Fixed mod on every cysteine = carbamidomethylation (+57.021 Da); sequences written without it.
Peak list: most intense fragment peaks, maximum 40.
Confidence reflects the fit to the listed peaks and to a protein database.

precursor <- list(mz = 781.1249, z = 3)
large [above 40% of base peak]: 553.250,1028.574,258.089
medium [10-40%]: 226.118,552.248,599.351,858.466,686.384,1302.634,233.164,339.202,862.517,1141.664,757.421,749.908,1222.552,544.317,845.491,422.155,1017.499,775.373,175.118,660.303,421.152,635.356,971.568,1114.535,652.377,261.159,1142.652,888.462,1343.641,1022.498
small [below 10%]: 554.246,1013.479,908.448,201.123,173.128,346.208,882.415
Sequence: QNKPAIPLPQILGLTASPGVGAAK [90%]
Mods: none | Formula: C106H181N29O30 | Calculated monoisotopic mass: 2340.3529 Da | Mass error: -0.0 ppm | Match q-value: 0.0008 | Source protein: Interferon-induced helicase C domain-containing protein 1 (Ifih1, Q8R5F7) | Residues: 475-498 | Protein's organism: Mus musculus | Residues whose order the peaks leave open: Q1-I6, P7-L8, P9-Q10, G13-L14, P18-V20, G21-K24
Fragment ions: y2-NH3 201.123, b4-NH3^2 226.118, LPQ internal 339.202, y4 346.208, b10^2 544.317, y7 599.351, b6-NH3 635.356, b6 652.377, y8 686.384, y9 757.421, y18^2 845.491, y10 858.466, b8 862.517, y12 1028.574, y13 1141.664

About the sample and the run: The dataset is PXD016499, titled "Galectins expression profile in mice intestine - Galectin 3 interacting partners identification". Taxonomy: Mus musculus. The study asks whether glycolipid- and galectin-driven (GL-Lect) endocytosis operates in mouse intestinal enterocytes. Galectins in jejunum enterocyte lysates were enriched with lactose beads and identified by MS. His-tagged galectin-3 bound to jejunum (versus PBS alone) was pulled down with Ni-NTA to identify its binding partners. Conditions of this sample: strain: C57BL/6; material: jejunum enterocytes. The proteins underwent trypsin digestion. The data were collected using HCD fragmentation.